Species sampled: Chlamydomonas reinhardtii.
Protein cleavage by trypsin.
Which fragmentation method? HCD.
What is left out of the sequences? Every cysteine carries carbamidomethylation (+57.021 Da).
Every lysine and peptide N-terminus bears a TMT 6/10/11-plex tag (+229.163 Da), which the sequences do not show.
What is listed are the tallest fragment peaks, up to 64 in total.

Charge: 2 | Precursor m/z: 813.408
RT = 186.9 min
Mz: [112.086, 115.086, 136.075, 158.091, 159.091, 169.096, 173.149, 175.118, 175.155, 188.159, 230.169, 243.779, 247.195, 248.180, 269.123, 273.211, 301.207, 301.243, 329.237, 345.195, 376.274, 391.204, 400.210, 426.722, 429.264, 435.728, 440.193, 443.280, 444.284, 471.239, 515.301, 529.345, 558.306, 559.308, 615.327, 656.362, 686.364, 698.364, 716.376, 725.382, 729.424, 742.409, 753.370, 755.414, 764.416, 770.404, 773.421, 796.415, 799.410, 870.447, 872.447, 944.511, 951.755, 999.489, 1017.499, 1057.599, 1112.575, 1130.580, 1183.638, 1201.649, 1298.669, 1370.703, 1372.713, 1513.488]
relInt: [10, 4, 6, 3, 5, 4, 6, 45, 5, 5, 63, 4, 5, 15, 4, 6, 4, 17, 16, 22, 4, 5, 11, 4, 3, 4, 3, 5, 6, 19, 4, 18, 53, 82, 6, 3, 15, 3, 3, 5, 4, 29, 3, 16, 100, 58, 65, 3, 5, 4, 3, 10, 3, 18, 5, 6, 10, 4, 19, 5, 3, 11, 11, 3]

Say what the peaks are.
Imm-R-NH3 = 112.086; y1-NH3 = 158.091; y1 = 175.118; cleaved tag = 230.169; b1 = 345.195; b3-H3PO4 = 471.239; y4 = 529.345; b5-H3PO4 = 698.364; y6 = 729.424; parent-H3PO4^2 = 764.416; b6-H3PO4 = 799.410; b7-H3PO4 = 870.447; y8 = 944.511; b8-H3PO4 = 999.489; y9 = 1057.599; b9-H3PO4 = 1112.575; y11-H3PO4 = 1183.638

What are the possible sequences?
DGS(+79.97)INTAELLQR 99%